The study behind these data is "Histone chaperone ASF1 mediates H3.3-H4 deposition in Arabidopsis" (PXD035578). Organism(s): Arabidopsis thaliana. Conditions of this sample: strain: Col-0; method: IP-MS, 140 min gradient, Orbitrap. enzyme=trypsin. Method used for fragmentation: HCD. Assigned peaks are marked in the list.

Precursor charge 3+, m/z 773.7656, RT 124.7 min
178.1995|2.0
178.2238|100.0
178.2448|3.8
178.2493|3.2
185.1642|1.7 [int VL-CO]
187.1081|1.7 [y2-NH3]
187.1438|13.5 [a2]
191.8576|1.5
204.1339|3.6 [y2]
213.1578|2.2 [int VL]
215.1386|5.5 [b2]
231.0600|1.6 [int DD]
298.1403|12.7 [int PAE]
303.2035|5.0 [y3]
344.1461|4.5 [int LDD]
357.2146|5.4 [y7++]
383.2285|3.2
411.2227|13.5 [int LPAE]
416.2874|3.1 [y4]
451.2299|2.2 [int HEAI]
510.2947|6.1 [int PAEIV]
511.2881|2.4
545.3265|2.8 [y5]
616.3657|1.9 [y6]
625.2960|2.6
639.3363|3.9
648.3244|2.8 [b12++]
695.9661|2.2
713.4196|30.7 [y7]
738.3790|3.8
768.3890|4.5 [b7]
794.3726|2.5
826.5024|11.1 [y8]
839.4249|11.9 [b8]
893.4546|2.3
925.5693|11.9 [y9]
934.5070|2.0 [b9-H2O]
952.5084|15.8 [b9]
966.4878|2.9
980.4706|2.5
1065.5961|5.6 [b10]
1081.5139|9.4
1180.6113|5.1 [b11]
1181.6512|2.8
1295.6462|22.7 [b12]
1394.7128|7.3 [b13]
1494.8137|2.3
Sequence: TLTSVHEAILDDVVLPAEIVGK (high, 99%)
Mods: none
Formula: C104H175N25O34
Calculated monoisotopic mass: 2318.2733 Da
Explained intensity: 59%
Protein match: Small ribosomal subunit protein eS7z (RPS7A, Q9C514)
Position in protein: 118-139
Protein's organism: Arabidopsis thaliana
Stretches of unproven order: T1-L2, T3-E7, G21-K22